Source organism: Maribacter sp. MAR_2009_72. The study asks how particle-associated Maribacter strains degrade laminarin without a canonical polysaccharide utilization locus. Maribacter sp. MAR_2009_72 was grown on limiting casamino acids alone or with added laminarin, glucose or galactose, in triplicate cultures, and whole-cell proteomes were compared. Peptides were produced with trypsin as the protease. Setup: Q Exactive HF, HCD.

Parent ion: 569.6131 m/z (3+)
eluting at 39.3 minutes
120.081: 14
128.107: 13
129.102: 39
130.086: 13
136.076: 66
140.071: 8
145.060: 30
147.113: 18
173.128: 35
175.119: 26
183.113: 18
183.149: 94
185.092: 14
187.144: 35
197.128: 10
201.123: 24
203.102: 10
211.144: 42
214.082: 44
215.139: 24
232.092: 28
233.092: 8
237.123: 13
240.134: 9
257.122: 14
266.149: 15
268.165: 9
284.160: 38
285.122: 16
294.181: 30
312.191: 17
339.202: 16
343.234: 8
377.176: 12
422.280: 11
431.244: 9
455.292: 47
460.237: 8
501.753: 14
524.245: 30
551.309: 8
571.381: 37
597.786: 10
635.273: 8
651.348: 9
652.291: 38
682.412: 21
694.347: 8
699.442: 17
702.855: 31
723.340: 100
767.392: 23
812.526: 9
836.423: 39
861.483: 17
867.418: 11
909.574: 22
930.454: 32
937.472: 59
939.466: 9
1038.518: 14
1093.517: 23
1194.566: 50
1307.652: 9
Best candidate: SGSAPITYYDTEKFK, 99%
PTMs: none
Chemical formula: C78H115N17O26
Theoretical neutral mass: 1705.8199 Da
Explained intensity: 33%
Observed mass: 1705.817 Da
Assignments:
120.081: 14 [F immonium]
128.107: 13 [?]
129.102: 39 [y1-H2O]
130.086: 13 [y1-NH3]
136.076: 66 [Y immonium]
140.071: 8 [?]
145.060: 30 [b2]
147.113: 18 [y1]
173.128: 35 [?]
175.119: 26 [?]
183.113: 18 [?]
183.149: 94 [?]
185.092: 14 [?]
187.144: 35 [?]
197.128: 10 [?]
201.123: 24 [?]
203.102: 10 [?]
211.144: 42 [?]
214.082: 44 [b3-H2O]
215.139: 24 [?]
232.092: 28 [b3]
233.092: 8 [?]
237.123: 13 [?]
240.134: 9 [?]
257.122: 14 [?]
266.149: 15 [?]
268.165: 9 [?]
284.160: 38 [?]
285.122: 16 [b4-H2O]
294.181: 30 [y2]
312.191: 17 [internal-PIT]
339.202: 16 [?]
343.234: 8 [?]
377.176: 12 [?]
422.280: 11 [y3]
431.244: 9 [?]
455.292: 47 [?]
460.237: 8 [?]
501.753: 14 [?]
524.245: 30 [?]
551.309: 8 [?]
571.381: 37 [?]
597.786: 10 [y9^2]
635.273: 8 [?]
651.348: 9 [?]
652.291: 38 [?]
682.412: 21 [?]
694.347: 8 [y11-NH3^2]
699.442: 17 [?]
702.855: 31 [y11^2]
723.340: 100 [?]
767.392: 23 [y6]
812.526: 9 [?]
836.423: 39 [?]
861.483: 17 [?]
867.418: 11 [?]
909.574: 22 [?]
930.454: 32 [y7]
937.472: 59 [?]
939.466: 9 [?]
1038.518: 14 [?]
1093.517: 23 [y8]
1194.566: 50 [y9]
1307.652: 9 [y10]
Probably mixed in: VTTLAQFSDR, 2+, precursor 569.30. Ions: 175.119 y1 | 201.123 b2 | 377.176 y3 | 524.245 y4 | 723.340 y6 | 836.423 y7 | 937.472 y8 | 1038.518 y9